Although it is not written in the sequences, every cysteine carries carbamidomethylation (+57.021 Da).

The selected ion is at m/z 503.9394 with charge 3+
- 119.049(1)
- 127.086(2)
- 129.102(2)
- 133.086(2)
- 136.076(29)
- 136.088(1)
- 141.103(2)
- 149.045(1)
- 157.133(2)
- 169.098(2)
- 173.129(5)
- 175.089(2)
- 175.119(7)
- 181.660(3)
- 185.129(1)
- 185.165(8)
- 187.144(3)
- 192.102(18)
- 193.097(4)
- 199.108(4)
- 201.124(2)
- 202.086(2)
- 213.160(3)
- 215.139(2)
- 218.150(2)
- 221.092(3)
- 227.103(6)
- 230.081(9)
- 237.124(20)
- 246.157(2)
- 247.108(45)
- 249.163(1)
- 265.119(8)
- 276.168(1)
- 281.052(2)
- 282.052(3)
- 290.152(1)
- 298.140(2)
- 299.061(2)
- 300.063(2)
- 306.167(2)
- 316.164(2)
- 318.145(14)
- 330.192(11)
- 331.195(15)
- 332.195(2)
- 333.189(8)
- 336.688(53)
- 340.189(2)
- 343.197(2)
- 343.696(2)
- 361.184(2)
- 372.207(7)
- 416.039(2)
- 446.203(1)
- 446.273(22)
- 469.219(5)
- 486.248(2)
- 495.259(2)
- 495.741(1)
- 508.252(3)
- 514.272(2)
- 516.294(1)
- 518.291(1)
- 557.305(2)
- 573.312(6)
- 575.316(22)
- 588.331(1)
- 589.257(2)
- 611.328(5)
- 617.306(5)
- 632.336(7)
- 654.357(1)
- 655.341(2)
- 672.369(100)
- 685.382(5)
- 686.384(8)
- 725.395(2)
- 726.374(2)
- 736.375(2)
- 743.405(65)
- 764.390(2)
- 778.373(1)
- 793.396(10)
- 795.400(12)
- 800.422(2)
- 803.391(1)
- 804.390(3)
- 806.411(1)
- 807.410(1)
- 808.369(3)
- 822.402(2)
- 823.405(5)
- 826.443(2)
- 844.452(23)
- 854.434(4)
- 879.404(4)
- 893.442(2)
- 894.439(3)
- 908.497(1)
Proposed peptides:
1. ILEGTQASVPPQGGR [0.85]
Mods: none
Calculated monoisotopic mass: 1508.7947 Da
Share of listed intensity explained: 2%
Bonds covered: 4 of 14
Protein match: ATP-dependent Clp protease ATP-binding subunit ClpX (clpX, P9WPB9)
Protein's organism: Mycobacterium tuberculosis
Residues the ladder does not order: I1-S8, P11-G14
Labelled peaks: 175.119 is y1; 306.167 is y6²⁺; 514.272 is y5; 611.328 is y6; 800.422 is b8
Apparently also in the isolation window: YTAPEISAR (2+), giving 246.157 is y2; 265.119 is b2; 333.189 is y3; 446.273 is y4; 575.316 is y5; 672.369 is y6; 743.405 is y7; 844.452 is y8

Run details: Species: Mycobacterium tuberculosis H37Rv. Proteolysis: trypsin. Analysis was carried out on Orbitrap Eclipse.